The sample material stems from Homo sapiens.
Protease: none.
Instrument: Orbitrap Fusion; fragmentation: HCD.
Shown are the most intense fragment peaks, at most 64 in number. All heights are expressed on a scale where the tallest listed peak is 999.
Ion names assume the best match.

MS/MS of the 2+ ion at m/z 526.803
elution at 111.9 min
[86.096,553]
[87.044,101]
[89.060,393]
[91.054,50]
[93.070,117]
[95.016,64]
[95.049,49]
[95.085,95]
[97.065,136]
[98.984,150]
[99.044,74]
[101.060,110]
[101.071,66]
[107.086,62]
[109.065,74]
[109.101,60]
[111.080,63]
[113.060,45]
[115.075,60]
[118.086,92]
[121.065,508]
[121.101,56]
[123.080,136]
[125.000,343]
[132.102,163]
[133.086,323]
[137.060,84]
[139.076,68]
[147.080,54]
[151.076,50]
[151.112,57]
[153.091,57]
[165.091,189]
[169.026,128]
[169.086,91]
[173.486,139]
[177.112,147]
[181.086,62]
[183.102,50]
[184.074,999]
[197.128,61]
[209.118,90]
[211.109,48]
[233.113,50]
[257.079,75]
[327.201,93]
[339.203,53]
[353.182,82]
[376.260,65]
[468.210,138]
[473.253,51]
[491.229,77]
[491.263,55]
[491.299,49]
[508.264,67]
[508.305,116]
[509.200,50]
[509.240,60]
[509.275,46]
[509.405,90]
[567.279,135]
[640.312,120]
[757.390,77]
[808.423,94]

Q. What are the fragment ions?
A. 86.096 = Imm-L/I, 101.071 = Imm-Q, 132.102 = y1, 197.128 = a2, 353.182 = b3, 468.210 = b4, 567.279 = b5, 808.423 = b7

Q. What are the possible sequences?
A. (pyro)-QLQDVQILL, 0.98

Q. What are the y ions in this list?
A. y1.

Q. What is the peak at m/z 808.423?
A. The m/z 808.423 peak is b7, meaning the first 7 residues (QLQDVQI), charge 1+.

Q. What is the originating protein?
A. UBX domain-containing protein 2B (UBXN2B, Q14CS0), residues 138 to 146.